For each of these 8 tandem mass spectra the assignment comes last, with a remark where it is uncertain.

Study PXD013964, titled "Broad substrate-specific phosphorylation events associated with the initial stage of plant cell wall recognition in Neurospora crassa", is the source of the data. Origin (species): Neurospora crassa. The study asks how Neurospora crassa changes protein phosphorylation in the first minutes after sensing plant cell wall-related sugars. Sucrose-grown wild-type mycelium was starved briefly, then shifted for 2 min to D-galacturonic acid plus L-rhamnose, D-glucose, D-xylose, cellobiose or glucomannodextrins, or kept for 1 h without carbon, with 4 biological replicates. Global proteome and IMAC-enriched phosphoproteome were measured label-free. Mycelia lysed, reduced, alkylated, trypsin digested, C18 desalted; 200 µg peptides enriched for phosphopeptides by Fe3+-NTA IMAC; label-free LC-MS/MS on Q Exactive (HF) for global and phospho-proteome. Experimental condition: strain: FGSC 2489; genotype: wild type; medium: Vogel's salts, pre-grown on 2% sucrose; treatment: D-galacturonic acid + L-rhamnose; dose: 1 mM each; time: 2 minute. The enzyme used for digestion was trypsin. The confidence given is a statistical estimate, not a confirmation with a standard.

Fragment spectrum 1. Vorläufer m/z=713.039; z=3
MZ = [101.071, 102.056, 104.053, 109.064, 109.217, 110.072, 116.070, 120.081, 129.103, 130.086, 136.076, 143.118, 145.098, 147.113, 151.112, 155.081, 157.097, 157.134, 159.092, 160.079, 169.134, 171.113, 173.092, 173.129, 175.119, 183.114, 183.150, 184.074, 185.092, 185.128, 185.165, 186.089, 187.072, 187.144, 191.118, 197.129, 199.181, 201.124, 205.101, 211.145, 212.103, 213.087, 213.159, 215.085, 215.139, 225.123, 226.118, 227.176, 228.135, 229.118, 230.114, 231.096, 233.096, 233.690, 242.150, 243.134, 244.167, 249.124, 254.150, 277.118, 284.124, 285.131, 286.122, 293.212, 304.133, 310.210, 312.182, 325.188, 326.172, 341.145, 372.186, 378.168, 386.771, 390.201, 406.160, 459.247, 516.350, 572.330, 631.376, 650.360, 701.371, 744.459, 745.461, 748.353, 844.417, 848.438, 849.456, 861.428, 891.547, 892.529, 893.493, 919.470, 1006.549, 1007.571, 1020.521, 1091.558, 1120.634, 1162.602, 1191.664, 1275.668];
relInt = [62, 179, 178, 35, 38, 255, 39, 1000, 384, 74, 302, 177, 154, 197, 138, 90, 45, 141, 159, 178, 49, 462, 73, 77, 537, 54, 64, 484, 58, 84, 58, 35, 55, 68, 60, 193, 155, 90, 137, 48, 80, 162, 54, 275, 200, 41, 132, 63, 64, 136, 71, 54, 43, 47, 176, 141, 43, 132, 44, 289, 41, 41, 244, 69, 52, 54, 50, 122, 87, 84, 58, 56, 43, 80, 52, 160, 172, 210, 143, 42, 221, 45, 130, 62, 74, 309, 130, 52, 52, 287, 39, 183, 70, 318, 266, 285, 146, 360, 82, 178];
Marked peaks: 120.08: imm F, 175.12: y1, 171.11: b2, 1162.60: y10, 848.44: y6, 1091.56: y9, 1020.52: y8, 110.07: imm H, 701.37: y5, 572.33: y4, 919.47: y7, 102.06: imm E, 1275.67: y11, 143.12: a2, 242.15: b3, 459.25: y3, 325.19: b4-H2O, 390.20: internal FEL, 212.10: internal GAT-H2O, 230.11: internal GAT, 748.35: b7, 378.17: internal TEF, 406.16: internal EFE, 861.43: b8, 312.18: y2
Best hit: IGATEFELLAATAFEIFHR with an M+1 precursor
Reliability: secure, 99%
Molecular formula: C100H150N24O28; Explained intensity: 40%; Bonds covered: 14 of 18; Source protein: Dihydrofolate synthetase (NCU01337, Q1K7T9); Precursor neutral mass: 2136.095 Da (M+1 peak); Order taken from the database: I1-G2, T4-E7

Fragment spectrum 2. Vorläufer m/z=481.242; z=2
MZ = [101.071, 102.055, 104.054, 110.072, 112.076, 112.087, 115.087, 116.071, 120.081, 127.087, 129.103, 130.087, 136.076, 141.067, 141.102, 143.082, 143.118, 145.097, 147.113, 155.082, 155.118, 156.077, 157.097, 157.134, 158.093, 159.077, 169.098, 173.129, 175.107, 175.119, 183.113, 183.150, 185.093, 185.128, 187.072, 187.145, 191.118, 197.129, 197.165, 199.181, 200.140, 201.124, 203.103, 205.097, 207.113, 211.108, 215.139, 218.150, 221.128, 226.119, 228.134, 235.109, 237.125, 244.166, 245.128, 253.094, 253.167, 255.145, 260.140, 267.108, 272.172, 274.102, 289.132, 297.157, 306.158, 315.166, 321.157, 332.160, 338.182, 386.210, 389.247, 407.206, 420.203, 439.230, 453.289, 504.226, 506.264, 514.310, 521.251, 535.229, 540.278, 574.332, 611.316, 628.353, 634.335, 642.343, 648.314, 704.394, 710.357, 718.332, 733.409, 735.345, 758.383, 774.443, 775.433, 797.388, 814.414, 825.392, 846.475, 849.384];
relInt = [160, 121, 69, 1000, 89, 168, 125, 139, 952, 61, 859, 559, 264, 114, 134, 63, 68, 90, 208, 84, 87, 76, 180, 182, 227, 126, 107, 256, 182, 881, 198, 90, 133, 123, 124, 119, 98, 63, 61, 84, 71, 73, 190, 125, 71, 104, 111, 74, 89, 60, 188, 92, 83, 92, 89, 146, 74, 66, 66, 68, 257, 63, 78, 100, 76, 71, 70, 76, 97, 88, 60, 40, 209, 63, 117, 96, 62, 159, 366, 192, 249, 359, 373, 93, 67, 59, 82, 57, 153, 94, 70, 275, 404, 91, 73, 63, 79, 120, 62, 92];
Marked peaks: 120.08: imm F, 175.12: y1, 758.38: y6, 611.32: y5, 136.08: imm Y, 540.28: y4, 158.09: y1-NH3, 203.10: b2, 175.11: a2, 112.09: imm R-NH3, 185.09: b2-H2O, 297.16: y5-H2O²⁺, 338.18: y2, 332.16: b3-H2O, 306.16: y5²⁺, 321.16: y2-NH3, 439.23: y3
Best hit: TTFATTYR with an M+1 precursor
Reliability: secure, 99%
Molecular formula: C43H65N11O14; Explained intensity: 28%; Bonds covered: 6 of 7; Source protein: Vacuolar membrane protease (9G6.250, Q1K7M0); Precursor neutral mass: 960.469 Da (M+1 peak); Order taken from the database: none

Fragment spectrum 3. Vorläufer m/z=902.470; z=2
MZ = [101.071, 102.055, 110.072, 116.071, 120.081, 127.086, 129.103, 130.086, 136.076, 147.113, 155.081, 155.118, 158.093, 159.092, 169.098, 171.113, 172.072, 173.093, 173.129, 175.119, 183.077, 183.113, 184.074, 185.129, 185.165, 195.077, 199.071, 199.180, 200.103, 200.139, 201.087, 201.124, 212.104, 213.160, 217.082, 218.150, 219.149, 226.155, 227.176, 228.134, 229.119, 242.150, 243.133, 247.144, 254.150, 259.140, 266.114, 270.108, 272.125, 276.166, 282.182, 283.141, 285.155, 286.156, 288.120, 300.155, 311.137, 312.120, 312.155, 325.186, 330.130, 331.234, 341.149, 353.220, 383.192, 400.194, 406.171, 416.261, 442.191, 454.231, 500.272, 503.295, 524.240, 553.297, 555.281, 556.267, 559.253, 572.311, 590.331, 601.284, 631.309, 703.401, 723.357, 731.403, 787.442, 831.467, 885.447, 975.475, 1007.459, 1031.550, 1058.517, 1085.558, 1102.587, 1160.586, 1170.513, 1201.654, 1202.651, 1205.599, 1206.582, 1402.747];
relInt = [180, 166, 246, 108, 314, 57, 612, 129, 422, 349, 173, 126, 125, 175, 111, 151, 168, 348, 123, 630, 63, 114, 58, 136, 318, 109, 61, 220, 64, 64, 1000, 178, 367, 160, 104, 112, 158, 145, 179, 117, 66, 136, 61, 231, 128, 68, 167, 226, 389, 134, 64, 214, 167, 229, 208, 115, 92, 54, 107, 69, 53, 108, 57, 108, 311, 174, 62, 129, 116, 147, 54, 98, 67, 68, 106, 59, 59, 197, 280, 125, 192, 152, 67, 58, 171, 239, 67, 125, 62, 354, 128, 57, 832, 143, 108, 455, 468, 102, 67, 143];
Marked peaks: 175.12: y1, 120.08: imm F, 286.16: b2, 101.07: imm Q, 159.09: imm W, 400.19: b3, 416.26: y3, 1058.52: y11, 158.09: y1-NH3, 1205.60: y12
Best hit: VWNVVFNSGQGGAALQR with an M+1 precursor
Reliability: outside chance, 35%
Alternatives: other (favoured, 65%)
Precursor neutral mass: 1802.925 Da (M+1 peak)

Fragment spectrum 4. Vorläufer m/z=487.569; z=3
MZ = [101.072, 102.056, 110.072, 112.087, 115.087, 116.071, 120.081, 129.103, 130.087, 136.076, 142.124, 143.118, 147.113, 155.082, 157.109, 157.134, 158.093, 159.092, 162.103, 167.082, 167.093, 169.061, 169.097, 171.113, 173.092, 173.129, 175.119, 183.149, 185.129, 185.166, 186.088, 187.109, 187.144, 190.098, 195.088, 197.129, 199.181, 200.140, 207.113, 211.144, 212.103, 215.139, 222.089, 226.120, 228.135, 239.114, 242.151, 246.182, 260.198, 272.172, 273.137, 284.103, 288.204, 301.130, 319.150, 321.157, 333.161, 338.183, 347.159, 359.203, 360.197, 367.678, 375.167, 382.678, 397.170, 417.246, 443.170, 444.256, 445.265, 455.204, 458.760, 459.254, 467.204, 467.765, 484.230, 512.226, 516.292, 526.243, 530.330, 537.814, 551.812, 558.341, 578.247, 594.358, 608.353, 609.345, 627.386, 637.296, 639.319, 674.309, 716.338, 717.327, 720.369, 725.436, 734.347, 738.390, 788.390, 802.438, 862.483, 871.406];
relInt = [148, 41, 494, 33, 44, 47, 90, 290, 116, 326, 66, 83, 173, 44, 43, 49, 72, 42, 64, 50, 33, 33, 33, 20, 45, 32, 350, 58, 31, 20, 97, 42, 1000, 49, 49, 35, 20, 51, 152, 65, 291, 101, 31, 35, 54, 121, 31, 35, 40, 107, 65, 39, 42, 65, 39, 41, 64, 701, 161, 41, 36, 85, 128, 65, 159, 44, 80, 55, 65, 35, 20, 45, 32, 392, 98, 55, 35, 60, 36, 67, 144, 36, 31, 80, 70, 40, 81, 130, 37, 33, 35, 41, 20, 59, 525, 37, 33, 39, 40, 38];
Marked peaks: 187.14: a2, 338.18: y2, 734.35: y6, 110.07: imm H, 175.12: y1, 136.08: imm Y, 212.10: internal PN, 397.17: internal PPSD, 637.30: y5, 375.17: internal PNY, 215.14: b2, 367.68: y6²⁺, 158.09: y1-NH3, 211.14: internal IP, 273.14: internal YH-CO, 301.13: internal YH, 183.15: internal IP-CO, 512.23: internal PNYH, 157.11: y1-H2O, 321.16: y2-NH3, 717.33: y6-NH3, 319.15: y5²⁺, 871.41: y7, 197.13: b2-H2O, 716.34: y6-H2O, 112.09: imm R-NH3
Best hit: TIPNYHPPSDYR with an M+1 precursor
Reliability: probable, 90%
Alternatives: TIPN[Deamidated]YHPPSDYR (outside chance, 10%)
Molecular formula: C66H94N18O20; Explained intensity: 51%; Bonds covered: 6 of 11; Source protein: Branchpoint-bridging protein (bbp-1, Q8NIW7); Precursor neutral mass: 1459.685 Da (M+1 peak); Order taken from the database: T1-I2, P3-Y5, P8-D10

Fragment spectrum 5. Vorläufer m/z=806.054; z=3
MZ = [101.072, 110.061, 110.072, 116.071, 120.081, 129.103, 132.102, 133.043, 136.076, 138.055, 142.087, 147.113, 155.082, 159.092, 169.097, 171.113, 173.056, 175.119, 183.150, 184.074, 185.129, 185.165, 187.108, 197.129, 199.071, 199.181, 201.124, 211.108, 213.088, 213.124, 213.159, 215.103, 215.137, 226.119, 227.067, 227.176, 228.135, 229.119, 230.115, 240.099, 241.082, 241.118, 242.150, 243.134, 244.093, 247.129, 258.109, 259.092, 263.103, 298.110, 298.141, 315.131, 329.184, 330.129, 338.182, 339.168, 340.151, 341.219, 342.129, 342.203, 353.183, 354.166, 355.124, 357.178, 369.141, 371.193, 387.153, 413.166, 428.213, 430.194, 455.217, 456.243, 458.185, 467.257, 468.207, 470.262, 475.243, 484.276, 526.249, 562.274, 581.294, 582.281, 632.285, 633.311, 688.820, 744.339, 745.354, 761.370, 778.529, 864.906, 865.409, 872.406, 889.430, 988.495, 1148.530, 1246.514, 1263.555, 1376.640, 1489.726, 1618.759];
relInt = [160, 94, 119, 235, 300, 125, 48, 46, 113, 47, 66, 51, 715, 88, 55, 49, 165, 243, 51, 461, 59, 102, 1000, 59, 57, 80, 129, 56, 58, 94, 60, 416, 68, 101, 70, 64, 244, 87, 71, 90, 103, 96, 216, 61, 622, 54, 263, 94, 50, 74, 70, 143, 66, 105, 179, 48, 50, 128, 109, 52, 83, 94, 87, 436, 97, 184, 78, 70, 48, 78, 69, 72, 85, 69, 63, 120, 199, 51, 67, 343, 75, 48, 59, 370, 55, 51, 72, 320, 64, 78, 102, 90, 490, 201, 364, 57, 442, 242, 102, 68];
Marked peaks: 187.11: a2, 244.09: internal DGA, 889.43: y7, 1263.56: y10, 357.18: internal VQE, 215.10: b2, 633.31: y5, 1148.53: y9, 562.27: y4, 761.37: y6, 258.11: internal QE, 228.14: internal VQ, 175.12: y1, 1376.64: y11, 242.15: internal GAL, 988.50: y8, 475.24: y3, 371.19: internal QEL, 338.18: y2, 173.06: internal DG, 101.07: imm Q, 201.12: internal LD-CO, 341.22: internal LVQ, 470.26: internal LVQE, 110.07: imm H, 136.08: imm Y, 330.13: b3, 241.08: internal E[Methyl]D-H2O, 185.17: internal LV-CO, 1489.73: y12, 865.41: y14-NH3²⁺, 369.14: b4-H2O, 259.09: internal E[Methyl]D, 240.10: internal QE-H2O, 872.41: y7-NH3, 229.12: internal LD, 458.19: b5, 353.18: internal QEL-H2O, 199.18: internal LL-CO, 430.19: a5, 864.91: y14-H2O²⁺, 387.15: b4, 230.12: internal QE-CO, 1618.76: y13, 227.18: internal LL, 243.13: internal EL, 213.16: internal LV, 185.13: internal AL, 632.29: y10²⁺, 1246.51: y10-NH3, 688.82: y11²⁺, 342.20: internal LLD, 744.34: y6-NH3, 484.28: internal QELL, 339.17: internal VQE-H2O, 133.04: imm C(cam)
Best hit: AE[Methyl]DGALVQELLDC[Carbamidomethyl]VQQASHYR
Reliability: probable, 85%
Alternatives: other (outside chance, 15%)
Molecular formula: C102H162N30O36S; Explained intensity: 69%; Bonds covered: 17 of 20; Source protein: H/ACA ribonucleoprotein complex subunit 2 (NCU01331, Q1K7U2); Precursor neutral mass: 2415.140 Da; Order taken from the database: A1-E2, L6-Q8

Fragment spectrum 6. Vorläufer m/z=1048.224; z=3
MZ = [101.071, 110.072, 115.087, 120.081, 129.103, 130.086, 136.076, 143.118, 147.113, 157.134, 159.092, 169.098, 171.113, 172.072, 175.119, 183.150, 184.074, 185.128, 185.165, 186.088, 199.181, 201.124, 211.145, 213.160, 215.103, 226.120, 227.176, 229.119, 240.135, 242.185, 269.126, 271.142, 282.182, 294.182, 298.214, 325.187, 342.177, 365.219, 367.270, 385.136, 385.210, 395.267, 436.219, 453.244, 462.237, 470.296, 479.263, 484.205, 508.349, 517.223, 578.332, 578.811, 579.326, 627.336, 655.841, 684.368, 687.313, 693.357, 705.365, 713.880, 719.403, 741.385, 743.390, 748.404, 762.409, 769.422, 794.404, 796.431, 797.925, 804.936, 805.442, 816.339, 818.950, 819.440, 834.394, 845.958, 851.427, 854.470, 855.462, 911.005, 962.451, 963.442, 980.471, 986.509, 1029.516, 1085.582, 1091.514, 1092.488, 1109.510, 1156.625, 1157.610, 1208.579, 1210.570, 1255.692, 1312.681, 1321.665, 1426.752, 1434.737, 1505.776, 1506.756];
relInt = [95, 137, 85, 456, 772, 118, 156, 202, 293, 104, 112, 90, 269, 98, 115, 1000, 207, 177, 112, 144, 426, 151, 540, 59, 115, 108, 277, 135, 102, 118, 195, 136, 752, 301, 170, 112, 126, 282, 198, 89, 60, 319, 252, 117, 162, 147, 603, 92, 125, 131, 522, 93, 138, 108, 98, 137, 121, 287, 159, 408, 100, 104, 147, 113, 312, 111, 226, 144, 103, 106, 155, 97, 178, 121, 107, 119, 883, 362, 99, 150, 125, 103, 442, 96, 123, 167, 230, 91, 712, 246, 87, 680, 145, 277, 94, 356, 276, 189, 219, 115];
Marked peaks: 183.15: internal PI-CO, 851.43: y8, 129.10: y1-H2O, 282.18: internal PIA, 1109.51: y10, 1208.58: y11, 479.26: y4, 211.15: internal PI, 578.33: y5, 120.08: imm F, 980.47: y9, 199.18: a2, 713.88: b14²⁺, 854.47: b17²⁺, 1321.67: y12, 395.27: internal PIAI, 762.41: b15²⁺, 294.18: y2, 147.11: y1, 693.36: y6, 365.22: y3, 1255.69: b12, 227.18: b2, 1426.75: b14, 171.11: internal VA, 1156.63: b11, 1091.51: y10-H2O, 794.40: y7, 1505.78: y14, 143.12: internal VA-CO, 269.13: internal GNP, 1434.74: y13, 818.95: b16²⁺, 185.13: internal IA, 298.21: internal IAI, 1085.58: b10, 462.24: y4-NH3, 705.37: b14-NH3²⁺, 201.12: internal VE-CO, 911.01: b18²⁺, 743.39: b7, 470.30: b4, 186.09: internal NA, 271.14: internal VGN, 229.12: internal VE, 342.18: internal AVGN, 962.45: y9-H2O, 508.35: internal PIAIL, 845.96: b17-NH3²⁺, 242.19: internal LK, 130.09: y1-NH3, 215.10: internal DV, 185.17: internal LV-CO, 325.19: internal NPI, 834.39: y8-NH3, 157.13: internal IA-CO, 963.44: y9-NH3, 240.14: y4²⁺, 172.07: internal GN, 986.51: b9, 578.81: b11²⁺, 1092.49: y10-NH3, 385.21: internal DVAV, 213.16: internal LV
Best hit: ILKDSGEKDVAVGNPIAILVEEGTDVNAFK with an M+1 precursor
Reliability: secure, 99%
Molecular formula: C139H229N35O47; Explained intensity: 80%; Bonds covered: 23 of 29; Source protein: Dihydrolipoyllysine-residue acetyltransferase component of pyruvate dehydrogenase complex, mitochondrial (mrp-3, P20285); Precursor neutral mass: 3141.650 Da (M+1 peak); Order taken from the database: K3-D4, S5-E7, K8-D9, G13-N14

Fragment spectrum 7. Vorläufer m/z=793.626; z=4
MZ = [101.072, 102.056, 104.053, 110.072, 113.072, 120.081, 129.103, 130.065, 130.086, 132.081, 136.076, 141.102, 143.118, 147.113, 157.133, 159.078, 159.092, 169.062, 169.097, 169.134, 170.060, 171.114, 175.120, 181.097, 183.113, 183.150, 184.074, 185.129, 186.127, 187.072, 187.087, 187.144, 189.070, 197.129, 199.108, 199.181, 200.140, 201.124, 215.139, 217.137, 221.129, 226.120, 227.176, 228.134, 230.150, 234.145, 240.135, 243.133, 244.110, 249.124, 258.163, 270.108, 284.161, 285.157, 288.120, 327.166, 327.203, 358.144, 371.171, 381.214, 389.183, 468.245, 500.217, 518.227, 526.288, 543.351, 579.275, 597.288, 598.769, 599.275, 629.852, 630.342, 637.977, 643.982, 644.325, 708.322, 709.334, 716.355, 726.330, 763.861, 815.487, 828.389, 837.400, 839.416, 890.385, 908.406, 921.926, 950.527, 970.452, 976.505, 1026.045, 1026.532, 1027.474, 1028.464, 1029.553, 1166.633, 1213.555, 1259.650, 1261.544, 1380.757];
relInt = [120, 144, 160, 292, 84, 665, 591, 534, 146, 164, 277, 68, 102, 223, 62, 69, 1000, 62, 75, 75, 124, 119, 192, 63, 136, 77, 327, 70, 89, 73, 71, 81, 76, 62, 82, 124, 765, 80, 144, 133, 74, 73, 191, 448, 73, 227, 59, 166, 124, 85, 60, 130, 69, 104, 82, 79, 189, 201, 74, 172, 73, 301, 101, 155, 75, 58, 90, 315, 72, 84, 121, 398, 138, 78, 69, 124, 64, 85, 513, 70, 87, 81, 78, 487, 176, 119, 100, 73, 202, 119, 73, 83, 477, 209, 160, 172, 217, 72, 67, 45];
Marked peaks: 159.09: imm W, 120.08: imm F, 129.10: y1-H2O, 726.33: y6, 839.42: y7, 1027.47: y9, 597.29: y5, 468.25: y4, 110.07: imm H, 234.15: y2, 147.11: y1, 1213.56: y10, 970.45: y8, 890.39: b8-H2O, 381.21: y3, 243.13: internal IE, 104.05: imm M, 518.23: b5-H2O, 130.09: y1-NH3, 102.06: a1, 215.14: internal IE-CO, 270.11: b3-H2O, 708.32: y6-H2O, 244.11: internal WG, 101.07: imm Q, 908.41: b8, 579.28: y5-H2O, 249.12: internal TF, 599.28: y10-NH3²⁺ iso1, 288.12: b3, 828.39: b14-NH3²⁺, 189.07: internal GM, 221.13: internal TF-CO, 187.07: b2, 230.15: internal TK, 598.77: y10-NH3²⁺, 763.86: b13-H2O²⁺, 159.08: a2, 169.06: b2-H2O
Best hit: EGTFTKEDIEEHKQWVWGMLEESFSK with an M+1 precursor
Reliability: probable, 95%
Molecular formula: C143H208N34O46S; Explained intensity: 51%; Bonds covered: 13 of 25; Source protein: 2-oxoglutarate dehydrogenase, mitochondrial (tca-7, Q7SC30); Precursor neutral mass: 3170.475 Da (M+1 peak); Order taken from the database: E1-G2, F4-D8, I9-V16

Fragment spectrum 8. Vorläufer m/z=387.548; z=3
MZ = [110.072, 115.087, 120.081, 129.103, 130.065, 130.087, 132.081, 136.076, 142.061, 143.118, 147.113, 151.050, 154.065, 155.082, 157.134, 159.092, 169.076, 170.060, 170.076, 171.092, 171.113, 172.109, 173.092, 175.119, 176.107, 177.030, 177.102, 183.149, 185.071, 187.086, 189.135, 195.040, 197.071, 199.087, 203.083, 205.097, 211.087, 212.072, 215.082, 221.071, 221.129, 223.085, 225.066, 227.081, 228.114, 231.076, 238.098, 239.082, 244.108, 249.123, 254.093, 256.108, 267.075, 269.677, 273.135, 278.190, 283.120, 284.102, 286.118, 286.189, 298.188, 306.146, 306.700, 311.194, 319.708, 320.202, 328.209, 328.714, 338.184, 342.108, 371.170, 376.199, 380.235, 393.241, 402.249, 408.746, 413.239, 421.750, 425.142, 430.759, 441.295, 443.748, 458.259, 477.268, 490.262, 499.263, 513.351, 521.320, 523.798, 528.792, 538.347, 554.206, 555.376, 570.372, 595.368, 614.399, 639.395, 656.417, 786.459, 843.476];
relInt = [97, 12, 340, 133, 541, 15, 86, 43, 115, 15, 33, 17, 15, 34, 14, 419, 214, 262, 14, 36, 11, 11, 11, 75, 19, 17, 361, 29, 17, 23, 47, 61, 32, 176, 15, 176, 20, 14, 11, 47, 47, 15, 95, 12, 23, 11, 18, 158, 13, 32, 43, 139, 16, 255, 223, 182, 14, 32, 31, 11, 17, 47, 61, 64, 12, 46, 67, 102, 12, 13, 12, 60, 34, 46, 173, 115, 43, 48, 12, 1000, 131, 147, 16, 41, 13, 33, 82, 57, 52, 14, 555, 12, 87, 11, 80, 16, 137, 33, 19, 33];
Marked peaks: 430.76: y7²⁺, 538.35: y4-NH3, 159.09: imm W, 177.10: internal GF-CO, 120.08: imm F, 269.68: y4-NH3²⁺, 273.14: a2, 278.19: y4²⁺, 205.10: internal GF, 402.25: y6²⁺, 639.40: y5-NH3, 441.30: y3-NH3, 328.71: y5²⁺, 555.38: y4, 175.12: y1, 328.21: y2-NH3, 523.80: y8²⁺, 421.75: y7-H2O²⁺, 221.13: internal FT-CO, 306.15: internal GFT, 320.20: y5-NH3²⁺, 393.24: y6-H2O²⁺, 843.48: y7-NH3, 656.42: y5, 249.12: internal FT, 284.10: b2-NH3, 786.46: y6-NH3, 283.12: b2-H2O, 244.11: internal WG, 319.71: y5-H2O²⁺
Best hit: NWGFTPLR[Methyl]R
Reliability: favoured, 65%
Alternatives: NWGFTPLRR[Methyl] (outside chance, 25%)
Source protein: 60S ribosomal protein L10 (NCU08964, Q7S7F0); Precursor neutral mass: 1159.622 Da